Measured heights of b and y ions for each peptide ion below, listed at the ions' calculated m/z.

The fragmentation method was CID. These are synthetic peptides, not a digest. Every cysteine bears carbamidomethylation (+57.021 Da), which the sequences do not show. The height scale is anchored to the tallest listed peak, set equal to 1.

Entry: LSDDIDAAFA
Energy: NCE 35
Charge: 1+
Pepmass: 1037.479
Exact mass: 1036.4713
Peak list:
431.177 0.020 b4
544.261 0.030 b5
659.288 0.080 b6
730.325 0.150 b7
801.362 0.780 b8
924.395 0.010 y9
948.431 1.000 b9
$$$$

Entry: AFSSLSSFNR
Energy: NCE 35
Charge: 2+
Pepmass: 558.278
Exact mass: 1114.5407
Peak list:
175.119 0.020 y1
219.113 0.150 b2
289.162 0.050 y2
306.145 0.060 b3
362.193 0.010 y6 2+
393.177 0.020 b4
436.230 0.160 y3
449.225 0.110 y8 2+
506.261 0.320 b5
522.759 0.040 y9 2+
523.262 0.390 y4
593.293 0.120 b6
610.294 1.000 y5
680.325 0.050 b7
723.378 0.190 y6
810.410 0.180 y7
827.393 0.020 b8
897.442 0.570 y8
941.436 0.030 b9
$$$$

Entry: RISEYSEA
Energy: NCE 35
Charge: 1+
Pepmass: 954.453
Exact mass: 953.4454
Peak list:
357.224 0.040 b3
469.193 0.130 y4
486.267 0.320 b4
598.235 0.020 y5
649.330 0.070 b5
736.362 0.110 b6
798.352 0.020 y7
865.405 1.000 b7
$$$$

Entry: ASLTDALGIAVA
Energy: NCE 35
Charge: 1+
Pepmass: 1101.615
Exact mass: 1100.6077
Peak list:
543.350 0.010 y6
672.356 0.050 b7
729.378 0.080 b8
842.462 0.430 b9
913.499 0.520 b10
1012.567 1.000 b11
$$$$

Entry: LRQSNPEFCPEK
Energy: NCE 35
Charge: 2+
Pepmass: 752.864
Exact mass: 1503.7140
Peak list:
270.192 0.040 b2
276.155 0.030 y2
373.208 0.500 y3
398.251 0.030 b3
405.179 0.060 y6 2+
413.214 0.010 b7 2+
485.283 0.050 b4
486.749 0.050 b8 2+
533.239 0.410 y4
554.242 0.020 y9 2+
566.764 0.050 b9 2+
599.326 0.550 b5
615.290 0.020 b10 2+
618.272 0.020 y10 2+
679.812 0.140 b11 2+
680.307 0.460 y5
696.379 0.380 b6
809.350 0.100 y6
825.421 1.000 b7
906.403 0.500 y7
972.490 0.640 b8
1020.445 0.050 y8
1107.478 0.060 y9
1132.520 0.910 b9
1235.536 0.100 y10
1358.616 0.280 b11
$$$$

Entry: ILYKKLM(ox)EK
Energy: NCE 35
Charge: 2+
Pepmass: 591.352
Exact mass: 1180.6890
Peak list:
227.175 0.167 b2
276.155 0.021 y2
390.239 0.062 b3
396.736 0.042 y6 2+
423.191 0.083 y3
478.268 1.000 y7 2+
518.334 0.125 b4
534.810 0.417 y8 2+
536.275 0.208 y4
646.429 0.146 b5
664.370 0.438 y5
759.513 0.083 b6
792.465 0.250 y6
906.548 0.062 b7
955.528 0.438 y7
1035.591 0.062 b8
$$$$

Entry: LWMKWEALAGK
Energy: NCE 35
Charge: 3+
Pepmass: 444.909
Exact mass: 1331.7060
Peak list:
275.171 0.020 y3
300.171 0.150 b2
388.255 0.030 y4
451.758 0.010 y8 2+
459.293 0.030 y5
517.279 1.000 y9 2+
588.335 0.010 y6
610.318 0.300 y10 2+
774.414 0.050 y7
$$$$

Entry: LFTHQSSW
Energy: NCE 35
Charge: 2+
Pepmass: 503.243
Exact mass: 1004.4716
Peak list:
205.097 0.600 y1
261.160 0.200 b2
292.129 0.250 y2
362.207 0.030 b3
373.167 0.020 y6 2+
379.161 0.060 y3
401.198 0.060 b7 2+
446.701 0.060 y7 2+
627.325 0.150 b5
644.279 0.070 y5
714.357 0.290 b6
745.326 0.600 y6
801.389 1.000 b7
892.395 0.070 y7
$$$$

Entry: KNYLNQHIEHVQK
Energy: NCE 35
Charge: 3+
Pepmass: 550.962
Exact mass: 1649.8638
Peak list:
275.171 0.020 y2
374.240 0.020 y3
377.216 0.020 y6 2+
445.746 0.050 y7 2+
449.730 0.100 b7 2+
506.272 0.040 b8 2+
509.775 0.010 y8 2+
511.299 0.040 y4
519.293 0.030 b4
566.797 0.020 y9 2+
570.793 0.050 b9 2+
623.339 0.090 y10 2+
633.336 0.010 b5
639.323 0.080 b10 2+
640.341 0.140 y5
688.857 0.190 b11 2+
704.870 0.220 y11 2+
753.425 0.530 y6
761.892 1.000 y12 2+
890.484 0.030 y7
898.453 0.030 b7
$$$$

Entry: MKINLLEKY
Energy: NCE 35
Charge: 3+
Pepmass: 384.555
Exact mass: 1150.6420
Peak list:
182.081 0.080 y1
260.143 0.030 b2
276.655 0.230 y4 2+
300.681 0.100 b5 2+
310.176 0.080 y2
333.197 0.110 y5 2+
357.223 0.200 b6 2+
373.227 0.070 b3
421.744 0.250 b7 2+
439.219 1.000 y3
446.761 0.100 y7 2+
485.791 0.150 b8 2+
487.270 0.070 b4
510.808 0.840 y8 2+
552.303 0.460 y4
600.354 0.300 b5
665.387 0.020 y5
713.438 0.010 b6
842.480 0.010 b7
$$$$